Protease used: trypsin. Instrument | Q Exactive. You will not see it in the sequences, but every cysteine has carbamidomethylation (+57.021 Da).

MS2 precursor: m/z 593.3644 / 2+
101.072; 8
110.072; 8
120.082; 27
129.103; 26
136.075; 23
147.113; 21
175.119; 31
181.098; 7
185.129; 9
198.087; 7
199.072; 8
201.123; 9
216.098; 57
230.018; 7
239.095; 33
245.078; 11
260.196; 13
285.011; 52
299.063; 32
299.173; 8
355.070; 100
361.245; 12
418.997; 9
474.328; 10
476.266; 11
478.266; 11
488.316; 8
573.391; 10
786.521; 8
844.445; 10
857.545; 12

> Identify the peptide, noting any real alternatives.
TNLANVVLTLK - 0.99

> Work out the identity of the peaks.
129.103 [y1-18]; 147.113 [y1]; 198.087 [b2-18]; 199.072 [b2-17]; 216.098 [b2]; 260.196 [y2]; 299.173 [internal NLA]; 361.245 [y3]; 474.328 [y4]; 573.391 [y5]; 857.545 [y8]